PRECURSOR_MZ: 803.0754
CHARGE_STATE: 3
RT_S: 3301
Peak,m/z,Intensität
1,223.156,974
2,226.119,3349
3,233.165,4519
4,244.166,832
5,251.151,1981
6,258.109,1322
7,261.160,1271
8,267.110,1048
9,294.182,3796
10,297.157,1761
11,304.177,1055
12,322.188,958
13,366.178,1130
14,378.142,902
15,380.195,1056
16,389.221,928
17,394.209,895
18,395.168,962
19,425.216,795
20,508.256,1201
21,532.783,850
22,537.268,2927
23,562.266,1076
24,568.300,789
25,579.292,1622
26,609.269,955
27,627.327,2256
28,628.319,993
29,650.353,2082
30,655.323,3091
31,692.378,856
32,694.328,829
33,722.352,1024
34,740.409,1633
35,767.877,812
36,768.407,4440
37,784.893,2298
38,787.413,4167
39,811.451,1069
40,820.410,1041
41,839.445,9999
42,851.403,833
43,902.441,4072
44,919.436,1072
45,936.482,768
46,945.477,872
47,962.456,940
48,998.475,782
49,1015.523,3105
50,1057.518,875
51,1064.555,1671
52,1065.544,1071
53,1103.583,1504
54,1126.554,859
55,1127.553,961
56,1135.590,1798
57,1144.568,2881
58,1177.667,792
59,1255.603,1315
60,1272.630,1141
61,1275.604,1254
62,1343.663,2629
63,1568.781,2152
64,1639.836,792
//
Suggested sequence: FLQEHLAPQAQEIDHINEFK - 99%
Modifications: none
Molecular formula: C109H163N29O33
Calculated monoisotopic mass: 2406.1968 Da
Share of listed intensity explained: 81%
Bonds covered: 15 of 19
Species: Zalophus californianus
Observed mass: 2406.204 Da
Explained peaks:
839.445: b7
233.165: a2
768.407: b6
787.413: y6
902.441: y7
294.182: y2
226.119: internal PQ
1015.523: y8
655.323: b5
537.268: y4
1144.568: y9
1343.663: y11
784.893: y13++
627.327: a5
1568.781: y13
650.353: y5
251.151: internal HL
1135.590: b10
297.157: internal APQ
1064.555: b9
740.409: a6
258.109: internal QE
1255.603: y10-NH3
261.160: b2
508.256: internal LQEH
1272.630: y10
366.178: internal IDH
811.451: a7
380.195: internal EHL
267.110: internal EH
820.410: y14++
223.156: internal HL-CO
395.168: internal QEH
1127.553: y9-H2O M+1
322.188: internal HLA
389.221: b3
394.209: y6++
1057.518: b18++
945.477: y16++
1126.554: y9-H2O
532.783: b9++
425.216: internal PQAQ
568.300: b10++

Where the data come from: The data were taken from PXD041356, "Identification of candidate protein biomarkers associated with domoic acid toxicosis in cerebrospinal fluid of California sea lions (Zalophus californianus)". Sample species: Zalophus californianus. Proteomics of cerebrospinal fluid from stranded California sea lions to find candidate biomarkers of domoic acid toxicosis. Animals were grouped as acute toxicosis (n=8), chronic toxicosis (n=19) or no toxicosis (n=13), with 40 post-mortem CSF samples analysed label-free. The sample: material: cerebrospinal fluid; setting: stranded animals in rehabilitation, collected post-mortem. The digest was prepared with trypsin. Measurements were performed with Orbitrap Fusion Lumos as the instrument.